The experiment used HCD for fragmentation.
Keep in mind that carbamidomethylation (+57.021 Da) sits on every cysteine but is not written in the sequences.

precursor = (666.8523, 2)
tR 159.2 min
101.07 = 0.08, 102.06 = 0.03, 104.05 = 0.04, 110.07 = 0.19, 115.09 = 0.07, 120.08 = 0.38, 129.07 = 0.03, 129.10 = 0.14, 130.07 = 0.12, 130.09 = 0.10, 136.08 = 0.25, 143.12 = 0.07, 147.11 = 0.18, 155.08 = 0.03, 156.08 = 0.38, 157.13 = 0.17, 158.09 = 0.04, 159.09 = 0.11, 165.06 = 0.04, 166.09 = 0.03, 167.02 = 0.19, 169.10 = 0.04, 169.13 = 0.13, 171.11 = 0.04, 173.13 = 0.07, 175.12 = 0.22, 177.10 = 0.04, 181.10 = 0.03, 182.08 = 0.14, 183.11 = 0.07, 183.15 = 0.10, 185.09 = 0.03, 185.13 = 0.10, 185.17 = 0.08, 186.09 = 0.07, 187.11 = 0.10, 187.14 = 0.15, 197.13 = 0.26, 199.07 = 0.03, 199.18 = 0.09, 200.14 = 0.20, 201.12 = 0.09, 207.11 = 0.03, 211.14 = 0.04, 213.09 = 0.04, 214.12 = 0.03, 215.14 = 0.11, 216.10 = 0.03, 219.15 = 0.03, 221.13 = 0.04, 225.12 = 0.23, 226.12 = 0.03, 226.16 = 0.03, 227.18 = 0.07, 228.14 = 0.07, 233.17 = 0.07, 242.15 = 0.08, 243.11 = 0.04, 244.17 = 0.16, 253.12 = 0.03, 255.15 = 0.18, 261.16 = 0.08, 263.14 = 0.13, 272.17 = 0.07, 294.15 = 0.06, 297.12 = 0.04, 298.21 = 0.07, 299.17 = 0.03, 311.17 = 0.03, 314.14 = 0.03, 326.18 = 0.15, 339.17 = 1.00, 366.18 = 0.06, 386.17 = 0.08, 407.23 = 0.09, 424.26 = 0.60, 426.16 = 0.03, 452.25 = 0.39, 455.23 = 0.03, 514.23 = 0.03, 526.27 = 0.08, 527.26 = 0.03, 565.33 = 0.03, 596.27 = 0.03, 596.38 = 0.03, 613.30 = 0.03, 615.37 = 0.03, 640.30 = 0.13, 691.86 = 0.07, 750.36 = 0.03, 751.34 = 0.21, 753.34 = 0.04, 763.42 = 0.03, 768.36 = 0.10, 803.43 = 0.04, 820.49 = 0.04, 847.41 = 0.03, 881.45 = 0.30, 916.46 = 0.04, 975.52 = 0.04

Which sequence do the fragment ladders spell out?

With a charge of 2+, the precursor at m/z 666.8523 amounts to 1331.690 Da as a neutral molecule.

y series, reading in from the C-terminus, initial value water plus a proton (19.018):
y1 156.08: +137.06 = H
y2 255.15: +99.07 = V
y3 326.18: +71.03 = A
y4 455.23: +129.05 = E
y5 526.27: +71.04 = A
y6 640.30: +114.03 = N
y7 768.36: +128.06 = Q
y8 881.45: +113.09 = L/I
From the final y ion to the full peptide (MH+): 451.25 = residues not identified by this step

Stepping through the b ions from the N-terminus, beginning from a proton (1.007):
b(n) 225.12: +224.11 = residues not identified by this step
b(n) 339.17: +114.05 = N
b(n) 452.25: +113.08 = L/I
b(n) 565.33: +113.08 = L/I

So far the sequence reads {224.11}NLLQNAEAVH, with masses in place of the unread parts. L is written for L/I.

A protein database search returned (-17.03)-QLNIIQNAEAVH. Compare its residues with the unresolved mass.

(-17.03)-QL weighs 224.116, for the gap of 224.11.
The peptide's calculated mass is 1331.683 Da.

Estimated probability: 99%
Ions assigned:
b3	339.17
a4	424.26
b4	452.25
y1	156.08
y8	881.45
a2	197.13
b2	225.12
y7-NH3	751.34
immonium H	110.07
y2	255.15
y3	326.18
y6	640.30
y7	768.36
immonium Q	101.07
int(NAEA)	386.17
y5	526.27
y7-H2O	750.36
a3	311.17
b2-H2O	207.11
immonium E	102.06
y4	455.23
b5	565.33